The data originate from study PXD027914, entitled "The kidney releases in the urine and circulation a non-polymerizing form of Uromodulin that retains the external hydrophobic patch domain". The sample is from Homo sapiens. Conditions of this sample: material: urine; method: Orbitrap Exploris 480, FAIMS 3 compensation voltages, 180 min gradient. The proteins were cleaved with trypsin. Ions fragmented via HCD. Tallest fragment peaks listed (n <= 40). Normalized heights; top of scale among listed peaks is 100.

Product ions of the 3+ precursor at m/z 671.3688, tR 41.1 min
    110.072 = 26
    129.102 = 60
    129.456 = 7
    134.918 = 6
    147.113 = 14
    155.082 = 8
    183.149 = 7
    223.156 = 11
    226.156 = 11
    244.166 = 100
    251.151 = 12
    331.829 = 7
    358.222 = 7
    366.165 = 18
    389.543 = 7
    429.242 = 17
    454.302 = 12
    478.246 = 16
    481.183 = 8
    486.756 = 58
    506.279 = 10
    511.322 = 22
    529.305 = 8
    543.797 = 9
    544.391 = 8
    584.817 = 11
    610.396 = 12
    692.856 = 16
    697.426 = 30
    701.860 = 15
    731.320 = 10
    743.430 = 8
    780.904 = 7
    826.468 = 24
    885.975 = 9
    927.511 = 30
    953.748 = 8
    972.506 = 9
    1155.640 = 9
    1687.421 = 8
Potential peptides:
1. KLHINHNN(deam)LTESVGPLPK - 95%
Modifications: deamidation on N8
Elemental formula: C89H146N26O27
Monoisotopic mass: 2011.0851 Da
Precursor error: -0.2 ppm
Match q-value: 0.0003
Source protein: Lumican (LUM, P51884)
Position in protein: 120-137
Neutral mass: 2011.085 Da
Order not fixed by the main ion series: K1-L2, H3-H6, P15-L16
Assigned peaks:
110.07: immonium H
129.10: y1-H2O
147.11: y1
155.08: GP internal
223.16: LH-CO internal
226.16: y2-H2O
244.17: y2
251.15: LH internal
429.24: b7++
454.30: y4
478.25: b8-NH3++
481.18: NHNN(deam) internal
486.76: b8++
511.32: y5
584.82: b10-H2O++
610.40: y6
692.86: b12-H2O++
697.43: y7
701.86: b12++
743.43: b6
826.47: y8
885.98: y16++
927.51: y9
972.51: b8
1155.64: y11